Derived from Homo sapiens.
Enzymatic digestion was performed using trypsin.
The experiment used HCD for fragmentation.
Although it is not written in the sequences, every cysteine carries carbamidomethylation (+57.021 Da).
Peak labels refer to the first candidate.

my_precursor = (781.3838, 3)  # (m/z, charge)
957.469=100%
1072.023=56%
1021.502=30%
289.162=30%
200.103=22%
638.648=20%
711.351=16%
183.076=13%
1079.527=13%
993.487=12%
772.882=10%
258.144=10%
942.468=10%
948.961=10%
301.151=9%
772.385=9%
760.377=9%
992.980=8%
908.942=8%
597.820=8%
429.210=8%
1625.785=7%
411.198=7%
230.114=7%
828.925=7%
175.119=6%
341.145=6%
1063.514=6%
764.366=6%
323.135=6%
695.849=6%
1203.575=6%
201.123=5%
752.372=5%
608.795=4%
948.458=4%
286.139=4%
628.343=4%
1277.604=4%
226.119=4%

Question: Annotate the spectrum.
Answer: y1 +R 175.119 | y2 +N 289.162 | y6 711.351 | y10²⁺ 597.820 | y13²⁺ +SFD 772.385 | y14²⁺ +L 828.925 | y15²⁺ +C 908.942 | y16²⁺ +P 957.469 | y17²⁺ +A 992.980 | y18²⁺ +G 1021.502 | y19²⁺ +T 1072.023 | b2 +AQ 200.103 | b3 +T 301.151 | b5 +GA 429.210 | y16-H2O²⁺ 948.458 | y16-NH3²⁺ 948.961 | y19-NH3²⁺ 1063.514 | b2-NH3 183.076 | b4-NH3 341.145 | b5-H2O 411.198 | int LS 201.123 | int GAP 226.119 | int QT 230.114 | int LGD 286.139 | y13²⁺ iso1 772.882 | y17²⁺ iso1 993.487

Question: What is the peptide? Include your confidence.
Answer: AQTGAPCLSFDIVRDHLGDNR (99%)

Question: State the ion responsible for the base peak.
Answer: At m/z 957.469 the ion is y16²⁺, which denotes the last 16 residues (PCLSFDIVRDHLGDNR), charge 2+.

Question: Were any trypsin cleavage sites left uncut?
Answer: The number of missed sites is 1: after R14.